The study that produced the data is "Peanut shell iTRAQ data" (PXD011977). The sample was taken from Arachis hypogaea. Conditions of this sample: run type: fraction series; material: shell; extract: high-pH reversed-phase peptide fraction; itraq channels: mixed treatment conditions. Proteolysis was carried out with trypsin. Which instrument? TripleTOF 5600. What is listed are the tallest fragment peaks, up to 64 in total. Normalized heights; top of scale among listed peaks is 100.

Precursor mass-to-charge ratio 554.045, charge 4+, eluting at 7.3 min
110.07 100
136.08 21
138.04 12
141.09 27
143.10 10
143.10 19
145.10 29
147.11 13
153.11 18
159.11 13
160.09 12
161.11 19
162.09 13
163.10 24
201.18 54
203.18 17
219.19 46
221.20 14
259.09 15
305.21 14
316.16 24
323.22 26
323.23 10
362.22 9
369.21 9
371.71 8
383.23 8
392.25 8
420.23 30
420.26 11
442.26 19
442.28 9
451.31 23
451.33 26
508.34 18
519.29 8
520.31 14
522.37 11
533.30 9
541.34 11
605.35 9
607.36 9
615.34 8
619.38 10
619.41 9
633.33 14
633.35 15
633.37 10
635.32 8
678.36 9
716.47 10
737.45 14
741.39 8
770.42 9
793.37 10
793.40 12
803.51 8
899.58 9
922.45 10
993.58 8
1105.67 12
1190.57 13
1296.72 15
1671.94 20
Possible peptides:
* [iTRAQ8plex]-DVNHFASDIHHQGK[iTRAQ8plex], 0.99
Modified residues: an iTRAQ 8-plex tag on the N-terminus and an iTRAQ 8-plex tag on K14
Molecular formula: C83[13C]14H149N29[15N]2O28
Matched intensity: 24%
Protein's organism: Arachis hypogaea
Measured neutral mass: 2212.151 Da
Stretches of unproven order: V2-N3, A6-D8, I9-Q12
Fragment annotation: y1 = 451.31, y2 = 508.34, y9 = 1296.72, b1 = 420.23, b3 = 633.35, b4 = 770.42, b8 = 1190.57, b3-H2O = 615.34, a3 = 605.35, imm H = 110.07, whole tag = 305.21